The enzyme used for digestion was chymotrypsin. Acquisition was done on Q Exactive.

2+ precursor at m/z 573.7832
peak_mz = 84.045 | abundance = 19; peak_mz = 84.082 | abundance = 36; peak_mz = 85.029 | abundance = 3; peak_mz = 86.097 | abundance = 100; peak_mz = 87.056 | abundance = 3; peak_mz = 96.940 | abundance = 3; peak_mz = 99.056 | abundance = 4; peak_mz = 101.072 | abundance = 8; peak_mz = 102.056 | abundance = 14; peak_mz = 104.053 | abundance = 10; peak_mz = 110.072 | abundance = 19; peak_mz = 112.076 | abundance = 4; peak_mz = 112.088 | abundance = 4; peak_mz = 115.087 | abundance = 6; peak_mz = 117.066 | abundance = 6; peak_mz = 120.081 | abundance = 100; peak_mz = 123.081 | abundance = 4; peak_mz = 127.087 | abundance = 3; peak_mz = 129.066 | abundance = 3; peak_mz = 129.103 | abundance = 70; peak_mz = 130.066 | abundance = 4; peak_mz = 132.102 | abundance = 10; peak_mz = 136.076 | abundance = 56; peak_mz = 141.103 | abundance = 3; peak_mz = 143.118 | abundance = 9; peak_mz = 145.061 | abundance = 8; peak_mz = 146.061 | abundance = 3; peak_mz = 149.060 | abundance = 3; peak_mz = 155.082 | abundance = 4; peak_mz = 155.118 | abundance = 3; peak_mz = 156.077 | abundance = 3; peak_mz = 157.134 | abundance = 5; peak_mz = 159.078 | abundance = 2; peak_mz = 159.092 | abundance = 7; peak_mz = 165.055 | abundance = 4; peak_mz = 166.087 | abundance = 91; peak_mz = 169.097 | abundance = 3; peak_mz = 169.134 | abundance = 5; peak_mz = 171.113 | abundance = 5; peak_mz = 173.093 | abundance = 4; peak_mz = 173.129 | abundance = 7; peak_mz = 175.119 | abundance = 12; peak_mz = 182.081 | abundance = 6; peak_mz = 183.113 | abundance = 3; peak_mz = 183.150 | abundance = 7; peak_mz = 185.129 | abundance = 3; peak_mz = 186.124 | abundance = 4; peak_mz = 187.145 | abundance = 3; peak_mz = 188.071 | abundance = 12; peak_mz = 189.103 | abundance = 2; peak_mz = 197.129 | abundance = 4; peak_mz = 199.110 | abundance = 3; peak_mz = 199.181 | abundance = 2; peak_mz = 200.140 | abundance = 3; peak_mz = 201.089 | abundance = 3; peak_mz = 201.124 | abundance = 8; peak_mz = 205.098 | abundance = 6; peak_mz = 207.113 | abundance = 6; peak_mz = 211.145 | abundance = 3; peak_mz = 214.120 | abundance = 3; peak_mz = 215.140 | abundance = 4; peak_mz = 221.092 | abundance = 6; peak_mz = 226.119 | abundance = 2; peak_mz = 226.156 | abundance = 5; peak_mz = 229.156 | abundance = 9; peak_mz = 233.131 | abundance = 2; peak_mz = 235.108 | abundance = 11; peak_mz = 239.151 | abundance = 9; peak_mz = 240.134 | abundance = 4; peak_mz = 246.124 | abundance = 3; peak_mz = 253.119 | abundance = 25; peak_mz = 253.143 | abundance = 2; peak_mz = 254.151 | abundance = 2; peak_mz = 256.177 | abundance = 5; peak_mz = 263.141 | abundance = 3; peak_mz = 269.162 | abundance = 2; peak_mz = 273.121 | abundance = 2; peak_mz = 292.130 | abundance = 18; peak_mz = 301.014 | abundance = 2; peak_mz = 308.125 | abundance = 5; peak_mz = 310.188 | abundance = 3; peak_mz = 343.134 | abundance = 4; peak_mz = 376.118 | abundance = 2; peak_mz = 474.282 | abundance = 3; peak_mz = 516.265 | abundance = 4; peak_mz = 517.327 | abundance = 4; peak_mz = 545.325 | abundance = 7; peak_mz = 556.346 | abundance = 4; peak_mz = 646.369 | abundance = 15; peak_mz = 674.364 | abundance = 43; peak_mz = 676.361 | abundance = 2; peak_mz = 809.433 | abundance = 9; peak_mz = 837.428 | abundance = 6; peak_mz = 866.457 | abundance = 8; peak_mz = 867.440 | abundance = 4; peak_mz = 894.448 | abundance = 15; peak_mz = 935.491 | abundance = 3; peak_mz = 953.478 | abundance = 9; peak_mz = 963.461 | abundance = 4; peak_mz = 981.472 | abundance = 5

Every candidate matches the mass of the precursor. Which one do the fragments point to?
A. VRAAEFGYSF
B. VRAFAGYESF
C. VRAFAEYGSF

Selected: C, VRAFAEYGSF. Series b and y, matched ions: 6 for A, 7 for B and 9 for C.

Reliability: very high, 99%
Assignments: 120.081 immonium F; 166.087 y1; 136.076 immonium Y; 674.364 b6; 253.119 y2; 84.045 immonium E-H2O; 292.130 y3-H2O; 646.369 a6; 894.448 b8; 102.056 immonium E; 235.108 y2-H2O; 809.433 a7; 239.151 b2-NH3; 866.457 a8; 545.325 b5; 837.428 b7; 981.472 b9; 256.177 b2; 308.125 int. YGS; 517.327 a5; 112.088 immonium R-NH3; 474.282 b4; 310.188 b3-NH3